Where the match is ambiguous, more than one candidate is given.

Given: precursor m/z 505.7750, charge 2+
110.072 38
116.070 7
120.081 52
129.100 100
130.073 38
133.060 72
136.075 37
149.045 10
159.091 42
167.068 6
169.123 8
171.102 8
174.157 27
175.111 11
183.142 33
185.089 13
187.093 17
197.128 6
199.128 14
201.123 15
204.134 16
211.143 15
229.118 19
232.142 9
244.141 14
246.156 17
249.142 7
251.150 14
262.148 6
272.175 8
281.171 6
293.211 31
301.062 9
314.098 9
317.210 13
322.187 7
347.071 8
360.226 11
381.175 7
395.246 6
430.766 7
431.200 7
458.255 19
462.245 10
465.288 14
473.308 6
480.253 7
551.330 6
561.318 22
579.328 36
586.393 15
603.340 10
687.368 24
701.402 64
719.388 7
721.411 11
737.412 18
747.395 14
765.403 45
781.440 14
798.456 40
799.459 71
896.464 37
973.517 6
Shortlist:
#1 LHAGTVWIN: 0.99
PTMs: none
Intensity explained: 27%
Bonds covered: 6 of 8
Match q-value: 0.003
Cleavage: one end was not made by the enzyme
Assigned peaks: 110.072 (immonium H); 133.060 (y1); 159.091 (immonium W); 229.118 (y2-NH3); 251.150 (b2); 322.187 (b3); 462.245 (b5-H2O); 480.253 (b5); 551.330 (a6); 561.318 (b6-H2O); 579.328 (b6); 737.412 (a7); 747.395 (b7-H2O); 765.403 (b7)

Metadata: enzyme=trypsin.